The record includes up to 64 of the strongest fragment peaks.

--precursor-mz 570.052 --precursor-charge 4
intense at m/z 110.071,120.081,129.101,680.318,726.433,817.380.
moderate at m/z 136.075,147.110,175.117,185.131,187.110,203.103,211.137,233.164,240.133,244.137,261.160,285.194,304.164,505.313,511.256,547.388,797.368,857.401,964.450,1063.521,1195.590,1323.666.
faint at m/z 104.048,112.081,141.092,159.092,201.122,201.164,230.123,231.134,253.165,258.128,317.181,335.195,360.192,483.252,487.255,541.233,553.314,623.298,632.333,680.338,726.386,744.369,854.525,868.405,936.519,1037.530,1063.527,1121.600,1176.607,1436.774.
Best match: EKKDDKPLFLVFHGGSGSSTK
Reliability: 0.99
PTMs: none
Calculated monoisotopic mass: 2276.1801 Da
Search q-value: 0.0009
Peaks accounted for: 147.110 is y1; 335.195 is y3; 623.298 is y7; 680.318 is y8; 817.380 is y9; 964.450 is y10; 1063.521 is y11; 1176.607 is y12; 1323.666 is y13; 1436.774 is y14; 129.101 is y1-H2O; 231.134 is y2-NH3; 317.181 is y3-H2O; 159.092 is y3-H2O(2+); 203.103 is y4-NH3(2+); 240.133 is b2-H2O; 483.252 is b4-H2O; 726.386 is b6-H2O; 936.519 is b8-H2O; 487.255 is internal KKDD; 110.071 is imm H; 120.081 is imm F

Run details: Peptides were generated by digestion with trypsin.